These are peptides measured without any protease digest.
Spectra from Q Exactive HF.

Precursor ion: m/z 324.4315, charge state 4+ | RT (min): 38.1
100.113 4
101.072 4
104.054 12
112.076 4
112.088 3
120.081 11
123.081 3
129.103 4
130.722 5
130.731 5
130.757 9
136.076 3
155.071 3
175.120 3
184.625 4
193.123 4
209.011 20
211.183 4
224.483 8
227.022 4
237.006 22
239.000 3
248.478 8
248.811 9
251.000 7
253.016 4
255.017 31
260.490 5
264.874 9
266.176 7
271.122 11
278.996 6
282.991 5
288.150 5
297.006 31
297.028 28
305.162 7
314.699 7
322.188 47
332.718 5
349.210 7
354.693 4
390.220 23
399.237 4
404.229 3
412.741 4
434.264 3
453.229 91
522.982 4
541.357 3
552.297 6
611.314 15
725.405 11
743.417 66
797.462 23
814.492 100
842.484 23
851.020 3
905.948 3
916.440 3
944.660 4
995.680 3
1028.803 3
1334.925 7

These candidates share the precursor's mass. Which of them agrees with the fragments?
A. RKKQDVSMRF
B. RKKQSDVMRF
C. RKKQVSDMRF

The answer is RKKQSDVMRF, option B.

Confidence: 99%
Marked peaks: 101.072 [immonium Q] | 104.054 [immonium M] | 112.088 [immonium R-NH3] | 120.081 [immonium F] | 248.478 [b(6)+++] | 305.162 [y(2)-NH3] | 314.699 [b(5)++] | 322.188 [y(2)] | 412.741 [b(7)-H2O++] | 453.229 [y(3)] | 541.357 [b(4)] | 552.297 [y(4)] | 725.405 [b(6)-H2O] | 743.417 [b(6)] | 814.492 [a(7)] | 842.484 [b(7)]